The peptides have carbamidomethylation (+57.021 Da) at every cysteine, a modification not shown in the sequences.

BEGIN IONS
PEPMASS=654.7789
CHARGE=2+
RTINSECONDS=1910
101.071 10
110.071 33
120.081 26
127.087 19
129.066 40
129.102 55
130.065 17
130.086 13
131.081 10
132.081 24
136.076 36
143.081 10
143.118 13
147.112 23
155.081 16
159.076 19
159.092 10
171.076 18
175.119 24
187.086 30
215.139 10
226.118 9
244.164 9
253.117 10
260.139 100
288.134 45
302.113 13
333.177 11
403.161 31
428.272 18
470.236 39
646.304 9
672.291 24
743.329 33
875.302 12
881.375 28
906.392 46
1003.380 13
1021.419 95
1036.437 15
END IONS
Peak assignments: [(147.11, "y1 +K"), (333.18, "y3 +GE"), (470.24, "y4 +H"), (672.29, "y6 +SD"), (743.33, "y7 +A"), (906.39, "y8 +Y"), (1021.42, "y9 +D"), (288.13, "b2 +TW"), (403.16, "b3 +D"), (129.10, "y1-18"), (130.09, "y1-17"), (260.14, "a2"), (131.08, "int. AS-28"), (159.08, "int. AS"), (302.11, "int. WD"), (110.07, "imm. H"), (136.08, "imm. Y"), (159.09, "imm. W")]
Suggested sequence: TWDYASDHGEK 99%
Mods: none | Formula: C57H77N15O21 | Precursor error: +1.1 ppm | Intensity explained: 63% | Source protein: Ceruloplasmin (CP, P00450) | Protein positions: 32-42 | Protein's organism: Homo sapiens | Residues whose order the peaks leave open: T1-W2, S6-D7, G9-E10

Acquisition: Sample origin: Homo sapiens. Recorded for this sample: material: healthy skin; clinical group: healthy volunteer. Proteolysis was carried out with trypsin. Instrument: Q Exactive, HCD.